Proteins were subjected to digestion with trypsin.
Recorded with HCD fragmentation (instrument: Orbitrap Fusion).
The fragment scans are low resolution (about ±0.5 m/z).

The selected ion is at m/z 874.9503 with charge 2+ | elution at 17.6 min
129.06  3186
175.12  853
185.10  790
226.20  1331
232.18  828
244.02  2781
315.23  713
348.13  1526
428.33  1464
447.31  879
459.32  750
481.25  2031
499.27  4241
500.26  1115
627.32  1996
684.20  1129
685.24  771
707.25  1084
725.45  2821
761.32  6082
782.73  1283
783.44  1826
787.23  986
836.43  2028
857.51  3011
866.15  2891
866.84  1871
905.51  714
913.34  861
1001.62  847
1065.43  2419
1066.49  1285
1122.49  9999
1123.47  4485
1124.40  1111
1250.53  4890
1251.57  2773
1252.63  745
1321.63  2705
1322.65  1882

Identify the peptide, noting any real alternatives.
1) AIDKAKGGGDETFVQGR | 99%

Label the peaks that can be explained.
175.12,y1
185.10,b2
232.18,y2
428.33,b4
459.32,y4
481.25,b5-H2O
499.27,b5
500.26,b5 13C
627.32,b6
707.25,y6
725.45,y14++
782.73,y15++
836.43,y7
866.15,precursor-H2O++
913.34,b10
1065.43,y10
1066.49,y10 13C
1122.49,y11
1123.47,y11 13C
1250.53,y12
1251.57,y12 13C
1321.63,y13
1322.65,y13 13C

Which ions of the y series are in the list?
y1, y2, y4, y6, y7, y10, y11, y12, y13, y14 and y15.

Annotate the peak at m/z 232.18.
The signal at m/z 232.18 corresponds to y2, namely the last 2 residues (GR), charge 1+.

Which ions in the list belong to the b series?
b2, b4, b5, b6 and b10.